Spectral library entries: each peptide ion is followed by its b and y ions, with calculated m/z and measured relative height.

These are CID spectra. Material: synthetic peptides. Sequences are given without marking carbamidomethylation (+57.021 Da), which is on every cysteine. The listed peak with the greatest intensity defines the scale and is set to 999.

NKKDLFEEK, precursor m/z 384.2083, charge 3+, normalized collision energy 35
147.1128;245 <y1>
186.1237;35 <b3++>
203.1026;35 <y3++>
243.1452;53 <b2>
243.6372;526 <b4++>
276.1554;999 <y2>
300.1792;210 <b5++>
333.1789;386 <y5++>
371.2401;105 <b3>
373.7134;123 <b6++>
390.6924;35 <y6++>
405.1980;315 <y3>
438.2347;526 <b7++>
454.7398;403 <y7++>
486.2671;280 <b4>
502.7560;280 <b8++>
518.7873;614 <y8++>
552.2664;771 <y4>
599.3511;88 <b5>
665.3505;333 <y5>
746.4196;35 <b6>
780.3774;88 <y6>
908.4724;18 <y7>

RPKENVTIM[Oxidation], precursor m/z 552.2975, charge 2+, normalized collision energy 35
166.0532;392 <y1>
254.1611;392 <b2>
279.1373;428 <y2>
313.1745;178 <b5++>
362.7086;71 <b6++>
380.1850;178 <y3>
382.2561;107 <b3>
413.2325;178 <b7++>
425.7206;36 <y7++>
469.7745;963 <b8++>
474.2469;36 <y8++>
479.2534;214 <y4>
511.2987;464 <b4>
625.3416;143 <b5>
722.3389;392 <y6>
724.4100;642 <b6>
825.4577;428 <b7>
850.4339;250 <y7>
938.5418;999 <b8>

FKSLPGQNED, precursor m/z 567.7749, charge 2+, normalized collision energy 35
263.0874;10 <y2>
276.1707;80 <b2>
363.2027;10 <b3>
377.1303;50 <y3>
436.7349;10 <b8++>
476.2867;549 <b4>
501.2562;140 <b9++>
505.1889;10 <y4>
659.2631;999 <y6>
758.4196;80 <b7>
772.3472;20 <y7>
859.3792;120 <y8>
872.4625;30 <b8>

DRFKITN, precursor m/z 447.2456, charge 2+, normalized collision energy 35
133.0608;60 <y1>
234.1084;250 <y2>
272.1353;80 <b2>
274.1530;10 <b4++>
311.6816;20 <y5++>
330.6950;110 <b5++>
347.1925;40 <y3>
381.2189;839 <b6++>
389.7321;999 <y6++>
419.2037;180 <b3>
475.2875;20 <y4>
547.2987;330 <b4>
622.3559;90 <y5>
660.3828;380 <b5>
761.4304;270 <b6>

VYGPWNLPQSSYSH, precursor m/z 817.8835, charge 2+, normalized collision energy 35
243.1088;10 <y2>
406.1721;30 <y3>
493.2041;40 <y4>
580.2361;70 <y5>
603.2925;40 <b5>
609.7805;10 <y10++>
658.3069;300 <y11++>
686.8177;739 <y12++>
708.2947;20 <y6>
717.3355;60 <b6>
768.3493;130 <y13++>
805.3475;999 <y7>
830.4196;130 <b7>
918.4316;220 <y8>
1032.4745;160 <y9>
1055.5309;20 <b9>
1142.5629;10 <b10>
1218.5538;30 <y10>
1229.5950;20 <b11>
1315.6066;30 <y11>
1372.6281;70 <y12>
1392.6583;10 <b12>
1479.6903;10 <b13>

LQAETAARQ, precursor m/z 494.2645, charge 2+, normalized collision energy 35
147.0764;30 <y1>
242.1499;330 <b2>
303.1775;70 <y2>
313.1870;90 <b3>
374.2146;130 <y3>
421.2299;70 <b8++>
437.7225;110 <y8++>
442.2296;110 <b4>
445.2518;120 <y4>
543.2773;30 <b5>
546.2994;170 <y5>
614.3144;60 <b6>
675.3420;180 <y6>
685.3515;30 <b7>
746.3792;999 <y7>
841.4526;250 <b8>